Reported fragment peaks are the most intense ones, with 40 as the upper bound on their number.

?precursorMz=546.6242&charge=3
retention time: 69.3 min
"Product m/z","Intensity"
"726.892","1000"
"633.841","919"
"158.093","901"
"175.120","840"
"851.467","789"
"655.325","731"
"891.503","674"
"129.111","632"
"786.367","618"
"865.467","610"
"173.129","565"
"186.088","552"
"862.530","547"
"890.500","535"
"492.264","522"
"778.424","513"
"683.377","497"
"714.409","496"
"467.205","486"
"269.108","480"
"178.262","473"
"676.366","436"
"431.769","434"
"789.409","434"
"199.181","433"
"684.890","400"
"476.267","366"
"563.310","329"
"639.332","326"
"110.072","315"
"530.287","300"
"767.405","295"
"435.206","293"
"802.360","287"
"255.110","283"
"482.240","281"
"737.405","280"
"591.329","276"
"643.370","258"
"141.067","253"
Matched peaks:
175.120  y1
530.287  y4
643.370  y5
714.409  y6
851.467  y7
633.841  y11++
683.377  y12++
726.892  y13++
186.088  b2
255.110  b3-H2O
158.093  a2
110.072  immonium H
Best candidate: NASVSTNIHALHAFR 99%
Formula: C71H112N24O21
Precursor error: +4.5 ppm
Bond coverage: 8 of 14
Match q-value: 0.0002

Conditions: The biological source of the sample is Rhizobium etli CFN 42. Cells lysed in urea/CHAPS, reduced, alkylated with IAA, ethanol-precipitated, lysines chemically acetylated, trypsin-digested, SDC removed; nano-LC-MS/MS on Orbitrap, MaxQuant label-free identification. Proteins were proteolysed with trypsin. Instrument: LTQ, HCD.